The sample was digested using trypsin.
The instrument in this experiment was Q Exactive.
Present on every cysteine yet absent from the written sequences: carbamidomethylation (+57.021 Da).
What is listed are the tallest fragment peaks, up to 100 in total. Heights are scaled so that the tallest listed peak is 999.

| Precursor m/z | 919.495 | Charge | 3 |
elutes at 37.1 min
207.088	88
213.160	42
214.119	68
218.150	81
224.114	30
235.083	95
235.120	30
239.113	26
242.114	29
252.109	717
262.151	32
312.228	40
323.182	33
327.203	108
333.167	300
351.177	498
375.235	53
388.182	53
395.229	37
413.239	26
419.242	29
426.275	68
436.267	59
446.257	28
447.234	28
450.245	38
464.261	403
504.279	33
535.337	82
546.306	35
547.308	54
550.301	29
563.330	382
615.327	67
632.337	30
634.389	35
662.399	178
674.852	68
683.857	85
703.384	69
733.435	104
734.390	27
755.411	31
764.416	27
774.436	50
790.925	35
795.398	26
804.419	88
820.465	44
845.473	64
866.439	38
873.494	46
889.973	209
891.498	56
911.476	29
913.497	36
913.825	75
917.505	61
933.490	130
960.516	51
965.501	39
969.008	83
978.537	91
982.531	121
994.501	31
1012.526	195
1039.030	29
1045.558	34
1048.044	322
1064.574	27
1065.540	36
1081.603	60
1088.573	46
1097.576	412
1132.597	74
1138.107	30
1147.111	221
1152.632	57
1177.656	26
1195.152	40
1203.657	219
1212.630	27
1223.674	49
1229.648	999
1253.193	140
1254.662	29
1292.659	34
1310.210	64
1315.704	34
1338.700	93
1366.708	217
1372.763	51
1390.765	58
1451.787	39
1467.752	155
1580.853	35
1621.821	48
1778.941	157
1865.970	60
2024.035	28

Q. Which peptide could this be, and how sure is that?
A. HNVLVVASASPTLTHPSQLTAQELSR, confident, 99%

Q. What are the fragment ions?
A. y2 at 262.151, y3 at 375.235, y4 at 504.279, y5 at 632.337, y7 at 804.419, y8 at 917.505, y9 at 1045.558, y10 at 1132.597, y11 at 1229.648, y11(2+) at 615.327, y12 at 1366.708, y12(2+) at 683.857, y13 at 1467.752, y14 at 1580.853, y14(2+) at 790.925, y16 at 1778.941, y16(2+) at 889.973, y17 at 1865.970, y17(2+) at 933.490, y18(2+) at 969.008, y19 at 2024.035, y19(2+) at 1012.526, y20(2+) at 1048.044, y21(2+) at 1097.576, y22(2+) at 1147.111, y23(2+) at 1203.657, y24(2+) at 1253.193, y25(2+) at 1310.210, b2 at 252.109, b3 at 351.177, b4 at 464.261, b5 at 563.330, b6 at 662.399, b7 at 733.435, b8 at 820.465, b9 at 891.498, b9(2+) at 446.257, b10 at 978.537, b14 at 1390.765, b15(2+) at 764.416, y11-17 at 1212.630, y12-18(2+) at 674.852, y20-18(2+) at 1039.030, y21-18(2+) at 1088.573, y22-18(2+) at 1138.107, b2-17 at 235.083, b3-18 at 333.167, b4-17 at 447.234, b5-17 at 546.306, b9-18 at 873.494, b14-18 at 1372.763, b15-18(2+) at 755.411, b18-18(2+) at 911.476, a2 at 224.114, a3 at 323.182, a4 at 436.267, a5 at 535.337, parent-18(3+) at 913.497, parent-17(3+) at 913.825, internal VL at 213.160, internal NV at 214.119, internal HP at 235.120, internal TH at 239.113, internal VLV at 312.228, internal NVL at 327.203, internal PTLT at 413.239, internal NVLV at 426.275, internal PTLTH at 550.301

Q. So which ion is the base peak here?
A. Peak m/z 1229.648 -> y11: the last 11 residues (PSQLTAQELSR), charge 1+.